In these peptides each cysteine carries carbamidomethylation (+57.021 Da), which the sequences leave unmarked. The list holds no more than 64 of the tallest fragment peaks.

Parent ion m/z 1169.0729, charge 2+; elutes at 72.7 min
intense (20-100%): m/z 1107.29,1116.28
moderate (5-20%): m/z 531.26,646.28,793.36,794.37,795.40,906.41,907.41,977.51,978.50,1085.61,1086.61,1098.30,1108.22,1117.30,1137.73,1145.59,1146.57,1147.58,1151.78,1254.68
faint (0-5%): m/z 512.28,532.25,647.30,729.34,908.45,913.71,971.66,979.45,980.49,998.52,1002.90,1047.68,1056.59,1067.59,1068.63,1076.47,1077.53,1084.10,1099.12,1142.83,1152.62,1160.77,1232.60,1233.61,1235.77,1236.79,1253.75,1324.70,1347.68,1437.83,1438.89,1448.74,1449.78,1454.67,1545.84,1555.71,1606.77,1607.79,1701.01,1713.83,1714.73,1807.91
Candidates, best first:
1. IIGIDLGTTNSCVAIM(+31.99)DGTTPR - weak, 40%
Marked peaks: 531.26: y5, 646.28: y6, 512.28: b5, 998.52: b10, 1085.61: b11, 1807.91: y17-H2O, 1067.59: b11-H2O, 1068.63: b11-NH3, 532.25: y5 iso1, 1086.61: b11 iso1

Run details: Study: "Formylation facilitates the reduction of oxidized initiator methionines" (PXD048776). Taxonomy: Escherichia coli. The sample: method: C18 nanoLC, Orbitrap Fusion Lumos, positive mode, DDA CID. Protease: trypsin. Fragmentation method: CID. The fragment scans are low resolution (about ±0.5 m/z).